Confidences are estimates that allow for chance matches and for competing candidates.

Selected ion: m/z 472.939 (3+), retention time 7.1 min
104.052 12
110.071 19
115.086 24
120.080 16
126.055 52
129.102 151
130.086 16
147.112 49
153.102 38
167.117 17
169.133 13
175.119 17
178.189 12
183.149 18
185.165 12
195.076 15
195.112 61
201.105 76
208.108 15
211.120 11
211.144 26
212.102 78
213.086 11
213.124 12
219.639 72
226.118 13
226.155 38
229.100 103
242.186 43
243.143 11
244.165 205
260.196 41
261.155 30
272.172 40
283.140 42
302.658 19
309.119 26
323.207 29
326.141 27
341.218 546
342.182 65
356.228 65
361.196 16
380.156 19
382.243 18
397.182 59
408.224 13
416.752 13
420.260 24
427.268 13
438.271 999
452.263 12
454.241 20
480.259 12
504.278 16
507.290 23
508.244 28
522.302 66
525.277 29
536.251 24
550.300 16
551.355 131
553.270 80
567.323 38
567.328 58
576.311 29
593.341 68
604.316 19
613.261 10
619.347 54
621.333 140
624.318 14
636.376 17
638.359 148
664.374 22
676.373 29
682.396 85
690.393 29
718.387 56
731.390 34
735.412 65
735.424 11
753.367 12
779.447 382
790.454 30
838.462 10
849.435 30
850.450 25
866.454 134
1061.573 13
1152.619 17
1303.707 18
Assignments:
immonium M 104.052
y1-H2O 129.102
y1-NH3 130.086
y1 147.112
int(PP-CO) 167.117
int(LP-CO) 183.149
int(PP) 195.112
int(PM-CO) 201.105
int(LP) 211.144
int(NP) 212.102
y4^2+ 219.639
y2-H2O 226.155
int(PM) 229.100
b2 242.186
int(KN) 243.143
y2 244.165
int(PNA) 283.140
y3-H2O 323.207
y3 341.218
int(PML) 342.182
b3 356.228
int(NPNA) 397.182
y4-H2O 420.260
y4 438.271
int(KNPN) 454.241
b5-NH3 550.300
y5 551.355
b5 567.323
b6-NH3 621.333
int(PNAPML) 624.318
b6 638.359
y6 682.396
b7-NH3 718.387
b7 735.412
y7 779.447
a8 838.462
b8 866.454
y10 1061.573
y12 1303.707
Possible peptides: {"LKNPNAPMLPPPK": 0.99}
Modified residues: none; Matched intensity: 75%; Cleavages seen: 11 of 12; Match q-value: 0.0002; Neutral mass: 1415.795 Da

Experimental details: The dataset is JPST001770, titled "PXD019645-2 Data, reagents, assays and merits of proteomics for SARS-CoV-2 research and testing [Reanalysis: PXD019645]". Protease: trypsin. Spectra from Orbitrap Fusion Lumos.